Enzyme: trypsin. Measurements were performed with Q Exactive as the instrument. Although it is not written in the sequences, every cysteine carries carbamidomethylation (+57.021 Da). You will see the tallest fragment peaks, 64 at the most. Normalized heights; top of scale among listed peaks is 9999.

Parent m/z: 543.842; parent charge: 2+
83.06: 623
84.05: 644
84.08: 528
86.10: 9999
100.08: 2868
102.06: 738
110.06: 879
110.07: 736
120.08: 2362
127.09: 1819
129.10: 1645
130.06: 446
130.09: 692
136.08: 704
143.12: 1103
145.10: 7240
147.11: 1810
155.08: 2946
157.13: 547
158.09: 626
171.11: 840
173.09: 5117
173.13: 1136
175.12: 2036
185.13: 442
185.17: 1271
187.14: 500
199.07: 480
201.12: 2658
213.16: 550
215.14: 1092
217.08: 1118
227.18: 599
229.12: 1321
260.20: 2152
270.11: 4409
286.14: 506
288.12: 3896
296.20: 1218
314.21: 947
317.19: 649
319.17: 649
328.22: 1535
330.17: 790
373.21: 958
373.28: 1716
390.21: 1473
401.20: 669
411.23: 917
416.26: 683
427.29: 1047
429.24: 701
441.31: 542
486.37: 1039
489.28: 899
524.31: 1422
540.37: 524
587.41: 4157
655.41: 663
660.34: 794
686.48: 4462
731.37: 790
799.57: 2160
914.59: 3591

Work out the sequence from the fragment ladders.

The precursor m/z of 543.842 at charge 2+ translates to a neutral mass of 1085.669 Da.

y series, C-terminal end first, starting from the mass of water plus a proton (19.018):
y1 147.11: +128.09 = K
y2 260.20: +113.09 = L/I
y3 373.28: +113.08 = L/I
y4 486.37: +113.09 = L/I
y5 587.41: +101.04 = T
y6 686.48: +99.07 = V
y7 799.57: +113.09 = L/I
y8 914.59: +115.02 = D
MH+ exceeds the last y ion by 172.09, corresponding to a gap that fits A + T (order open)

Beginning at a proton (1.007), read the b ions from the N-terminus:
b2 173.09: +172.08 = a gap that fits A + T (order open)
b3 288.12: +115.03 = D
b4 401.20: +113.08 = L/I

What the steps support is <gap 172.08>DLVTLLLK; they leave the rest open. L is written for L/I.

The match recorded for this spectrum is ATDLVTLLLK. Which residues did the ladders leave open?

AT weighs 172.085, for the gap of 172.08.
The peptide's calculated mass is 1085.670 Da.

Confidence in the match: 99%
Assignments:
  84.08 Imm-K-NH3
  86.10 Imm-L/I
  129.10 y1-H2O
  130.09 y1-NH3
  145.10 a2
  147.11 y1
  155.08 b2-H2O
  173.09 b2
  173.13 VT-CO internal
  185.17 LV-CO internal
  187.14 TL-CO internal
  199.07 TD-H2O internal
  201.12 VT internal
  213.16 LV internal
  215.14 TL internal
  217.08 TD internal
  227.18 LL internal
  229.12 DL internal
  260.20 y2
  270.11 b3-H2O
  288.12 b3
  296.20 LVT-H2O internal
  314.21 LVT internal
  328.22 TLL internal
  330.17 TDL internal
  373.21 a4
  373.28 y3
  401.20 b4
  427.29 LVTL internal
  441.31 TLLL internal
  486.37 y4
  587.41 y5
  686.48 y6
  799.57 y7
  914.59 y8